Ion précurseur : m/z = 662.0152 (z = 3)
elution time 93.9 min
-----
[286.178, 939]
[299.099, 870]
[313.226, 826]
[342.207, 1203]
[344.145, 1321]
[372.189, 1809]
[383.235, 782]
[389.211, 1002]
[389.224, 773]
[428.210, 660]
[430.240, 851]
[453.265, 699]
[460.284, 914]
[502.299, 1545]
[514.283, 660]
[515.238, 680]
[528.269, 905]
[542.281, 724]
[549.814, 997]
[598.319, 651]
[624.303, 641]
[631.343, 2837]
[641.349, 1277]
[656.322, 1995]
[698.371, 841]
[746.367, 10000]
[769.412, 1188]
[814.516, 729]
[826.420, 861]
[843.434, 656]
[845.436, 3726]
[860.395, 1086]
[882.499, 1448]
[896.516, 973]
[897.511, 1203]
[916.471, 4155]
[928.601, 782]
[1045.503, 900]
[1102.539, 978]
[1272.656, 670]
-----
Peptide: AILDEVAGLGEAVDELNQK (0.99)
PTMs: none | Theoretical neutral mass: 1983.0161 Da | Intensity explained: 60% | Bonds covered: 12 of 18 | From protein: Nesprin-1 (SYNE1, Q8NF91) | Protein positions: 4718-4736 | Taxon: Homo sapiens | Order not shown by the fragments: A1-E5, N17-K19
Explained peaks: 344.145 (DEV internal), 372.189 (y3-NH3), 389.211 (y3), 502.299 (y4), 542.281 (b5), 631.343 (y5), 641.349 (b6), 746.367 (y6), 769.412 (b8), 845.436 (y7), 882.499 (b9), 916.471 (y8), 1045.503 (y9), 1102.539 (y10), 1272.656 (y12)

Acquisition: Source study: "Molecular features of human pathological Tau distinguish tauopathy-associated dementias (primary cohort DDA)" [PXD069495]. In terms of species, the sample is from Homo sapiens. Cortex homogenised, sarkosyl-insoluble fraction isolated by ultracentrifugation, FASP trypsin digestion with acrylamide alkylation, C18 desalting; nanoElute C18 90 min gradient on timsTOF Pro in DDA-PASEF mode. Conditions of this sample: material: cerebral cortex; clinical group: chronic traumatic encephalopathy; extract: sarkosyl-insoluble fraction. Peptides were generated by digestion with trypsin. Data acquired on timsTOF Pro.